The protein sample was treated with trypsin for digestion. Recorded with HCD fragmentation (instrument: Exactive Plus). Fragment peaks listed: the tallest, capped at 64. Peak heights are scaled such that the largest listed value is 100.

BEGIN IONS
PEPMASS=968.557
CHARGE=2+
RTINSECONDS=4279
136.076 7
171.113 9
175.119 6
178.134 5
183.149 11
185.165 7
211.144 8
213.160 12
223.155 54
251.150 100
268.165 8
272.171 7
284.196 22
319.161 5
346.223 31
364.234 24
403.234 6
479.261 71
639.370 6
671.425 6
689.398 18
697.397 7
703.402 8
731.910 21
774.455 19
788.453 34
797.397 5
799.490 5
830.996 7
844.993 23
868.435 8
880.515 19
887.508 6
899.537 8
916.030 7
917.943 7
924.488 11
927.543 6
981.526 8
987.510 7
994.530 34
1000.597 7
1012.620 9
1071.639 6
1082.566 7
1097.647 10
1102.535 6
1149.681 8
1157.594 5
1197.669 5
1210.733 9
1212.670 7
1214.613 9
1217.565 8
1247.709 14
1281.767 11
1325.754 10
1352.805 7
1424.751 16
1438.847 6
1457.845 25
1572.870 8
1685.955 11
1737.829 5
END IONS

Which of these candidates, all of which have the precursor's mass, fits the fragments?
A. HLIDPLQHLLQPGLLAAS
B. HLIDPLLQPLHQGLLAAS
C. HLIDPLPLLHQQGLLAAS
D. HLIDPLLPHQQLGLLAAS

Candidate C: HLIDPLPLLHQQGLLAAS. In terms of matched b and y ions, the counts are 14 for A, 15 for B, 19 for C and 15 for D.

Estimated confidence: 0.99
Fragment matches:
internal GL: 171.113
internal PL-CO: 183.149
internal PL: 211.144
a2: 223.155
b2: 251.150
internal GLL: 284.196
b3-H2O: 346.223
b3: 364.234
b4: 479.261
b11²⁺: 639.370
internal PLPLLH: 671.425
b6: 689.398
b12²⁺: 703.402
b13²⁺: 731.910
b14²⁺: 788.453
b15²⁺: 844.993
b16²⁺: 880.515
b8: 899.537
b17²⁺: 916.030
y9: 924.488
b9: 1012.620
b10: 1149.681
y12: 1247.709
y14: 1457.845
y15: 1572.870
y16: 1685.955